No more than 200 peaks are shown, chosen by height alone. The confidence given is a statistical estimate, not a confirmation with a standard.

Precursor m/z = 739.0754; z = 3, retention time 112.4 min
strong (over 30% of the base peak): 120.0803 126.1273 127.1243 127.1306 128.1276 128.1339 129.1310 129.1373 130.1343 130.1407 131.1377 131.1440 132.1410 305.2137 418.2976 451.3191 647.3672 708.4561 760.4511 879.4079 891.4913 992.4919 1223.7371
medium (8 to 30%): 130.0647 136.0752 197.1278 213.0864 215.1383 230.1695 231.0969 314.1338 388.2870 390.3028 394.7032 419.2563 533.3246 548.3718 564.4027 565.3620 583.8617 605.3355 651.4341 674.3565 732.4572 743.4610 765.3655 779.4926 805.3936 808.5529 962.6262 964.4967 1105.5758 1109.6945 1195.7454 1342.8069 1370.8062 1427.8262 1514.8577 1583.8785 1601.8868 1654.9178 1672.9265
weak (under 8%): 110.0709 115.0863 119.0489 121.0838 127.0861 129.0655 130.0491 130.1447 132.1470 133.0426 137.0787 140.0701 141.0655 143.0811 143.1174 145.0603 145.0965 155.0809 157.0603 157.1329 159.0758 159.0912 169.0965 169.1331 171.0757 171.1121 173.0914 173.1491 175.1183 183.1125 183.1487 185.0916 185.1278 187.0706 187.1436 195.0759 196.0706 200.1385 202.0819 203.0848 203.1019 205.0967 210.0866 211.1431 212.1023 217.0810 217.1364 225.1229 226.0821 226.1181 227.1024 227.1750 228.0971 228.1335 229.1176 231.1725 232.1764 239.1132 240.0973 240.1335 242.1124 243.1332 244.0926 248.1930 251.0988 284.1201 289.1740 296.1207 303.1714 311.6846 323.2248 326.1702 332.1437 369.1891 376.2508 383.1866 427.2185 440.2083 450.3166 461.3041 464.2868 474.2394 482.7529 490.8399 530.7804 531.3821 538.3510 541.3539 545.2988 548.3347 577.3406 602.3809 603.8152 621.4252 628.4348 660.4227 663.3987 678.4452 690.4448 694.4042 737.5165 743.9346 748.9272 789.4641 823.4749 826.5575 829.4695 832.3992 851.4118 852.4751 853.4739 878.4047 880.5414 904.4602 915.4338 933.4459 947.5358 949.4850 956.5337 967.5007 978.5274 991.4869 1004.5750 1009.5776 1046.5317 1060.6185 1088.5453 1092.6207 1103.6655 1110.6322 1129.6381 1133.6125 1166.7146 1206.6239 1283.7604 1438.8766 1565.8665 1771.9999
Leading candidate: [TMTpro]-NWC[Carbamidomethyl]NLITETAGSLK[TMTpro] (99%)
PTMs: a TMTpro tag on the N-terminus, carbamidomethylation on C3 and a TMTpro tag on K14; Monoisotopic mass: 2214.1964 Da; Precursor error: +3.6 ppm; Share of listed intensity explained: 50%; Protein match: Rho guanine nucleotide exchange factor 1 (Arhgef1, Q61210); Position in protein: 749-762; Measured neutral mass: 2214.204 Da
Matched peaks: 126.13 reporter, 127.12 reporter, 127.13 reporter, 128.13 reporter, 128.13 reporter, 129.13 reporter, 129.14 reporter, 130.13 reporter, 130.14 reporter, 130.14 reporter, 131.14 reporter, 131.14 reporter, 132.14 reporter, 132.15 reporter, 133.04 imm(C(cam)), 159.09 imm(W), 305.21 intact tag, 314.13 internal-TET-H2O, 332.14 internal-TET, 419.26 b1, 451.32 y1, 564.40 y2, 577.34 a2, 605.34 b2, 651.43 y3, 690.44 y4-H2O, 708.46 y4, 765.37 b3, 779.49 y5, 851.41 a4, 879.41 b4, 880.54 y6, 964.50 a5, 992.49 b5, 1009.58 y7, 1088.55 b6-NH3, 1092.62 y8-H2O, 1105.58 b6, 1110.63 y8, 1206.62 b7

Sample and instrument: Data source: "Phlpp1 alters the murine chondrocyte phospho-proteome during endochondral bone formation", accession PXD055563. The sample is from Mus musculus. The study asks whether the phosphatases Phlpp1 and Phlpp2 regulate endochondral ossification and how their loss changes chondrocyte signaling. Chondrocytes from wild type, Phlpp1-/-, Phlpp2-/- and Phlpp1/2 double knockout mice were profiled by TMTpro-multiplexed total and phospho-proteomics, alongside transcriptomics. Recorded for this sample: material: chondrocytes; extract: total protein (unenriched); fraction: 03. Proteolysis: trypsin. Spectra were acquired on Orbitrap Fusion Lumos.